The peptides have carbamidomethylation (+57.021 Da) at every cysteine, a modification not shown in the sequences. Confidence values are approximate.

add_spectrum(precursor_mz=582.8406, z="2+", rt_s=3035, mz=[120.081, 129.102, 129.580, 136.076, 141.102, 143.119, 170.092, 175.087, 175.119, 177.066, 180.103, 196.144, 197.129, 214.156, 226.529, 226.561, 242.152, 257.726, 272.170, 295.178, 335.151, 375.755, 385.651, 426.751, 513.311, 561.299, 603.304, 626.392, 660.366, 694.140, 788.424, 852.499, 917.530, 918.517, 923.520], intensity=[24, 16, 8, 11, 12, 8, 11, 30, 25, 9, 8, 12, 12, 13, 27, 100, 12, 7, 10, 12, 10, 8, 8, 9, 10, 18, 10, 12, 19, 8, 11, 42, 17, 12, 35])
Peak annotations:
y1 +R 175.119
y2 +P 272.170
y4 +LQ 513.311
y5 +I 626.392
y7 +PE 852.499
y7^2 426.751
y8 +A 923.520
b2 +QI 242.152
b3-H2O 295.178
a2 214.156
Sequences that fit:
#1 QIAPEILQPR - 0.99
PTMs: none; Formula: C52H89N15O15; Mass error: +0.3 ppm; Bond coverage: 6 of 9; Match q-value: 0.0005; Protein: Aminoglycoside phosphotransferase domain-containing protein (FOMPIDRAFT_1029701, S8FJX8); Specificity: one end was not made by the enzyme

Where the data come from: The specimen is from Fomitopsis pinicola. Digestion of the proteins employed trypsin. What were the spectra measured on? Orbitrap Exploris 480.